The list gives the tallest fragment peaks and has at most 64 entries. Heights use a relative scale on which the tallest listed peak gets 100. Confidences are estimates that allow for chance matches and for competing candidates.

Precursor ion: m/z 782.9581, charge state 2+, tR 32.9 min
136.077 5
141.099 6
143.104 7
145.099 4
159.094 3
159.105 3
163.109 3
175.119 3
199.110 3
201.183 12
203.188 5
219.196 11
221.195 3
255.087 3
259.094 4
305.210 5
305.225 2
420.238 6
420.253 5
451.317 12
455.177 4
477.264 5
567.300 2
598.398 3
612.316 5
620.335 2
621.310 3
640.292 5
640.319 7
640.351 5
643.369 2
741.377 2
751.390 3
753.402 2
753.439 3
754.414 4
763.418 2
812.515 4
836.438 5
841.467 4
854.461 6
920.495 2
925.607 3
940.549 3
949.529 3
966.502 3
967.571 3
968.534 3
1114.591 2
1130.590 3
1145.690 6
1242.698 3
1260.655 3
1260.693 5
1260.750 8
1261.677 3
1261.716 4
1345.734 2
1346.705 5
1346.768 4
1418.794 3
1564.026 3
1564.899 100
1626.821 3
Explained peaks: {"451.317": "y1", "598.398": "y2", "812.515": "y4", "925.607": "y5", "1145.690": "y7", "420.238": "b1", "477.264": "b2", "640.319": "b3", "753.402": "b4", "854.461": "b5", "1114.591": "b7", "836.438": "b5-H2O", "949.529": "b6-H2O", "136.077": "imm. Y", "305.210": "intact tag"}
Leading candidate: [+304.2054]-DGYLTLFK[+304.2054], near certain
Mods: an iTRAQ 8-plex tag on the N-terminus and an iTRAQ 8-plex tag on K8 | Error: -6.7 ppm | Explained intensity: 21% | Precursor neutral mass: 1563.902 Da

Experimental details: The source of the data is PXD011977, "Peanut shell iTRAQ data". Sample organism: Arachis hypogaea. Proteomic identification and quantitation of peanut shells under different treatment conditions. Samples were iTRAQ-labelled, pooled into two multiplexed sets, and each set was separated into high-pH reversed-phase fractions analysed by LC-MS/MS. Sample details: run type: fraction series; material: shell; extract: high-pH reversed-phase peptide fraction; itraq channels: mixed treatment conditions. The sample was digested using trypsin. Instrument for these spectra: TripleTOF 5600.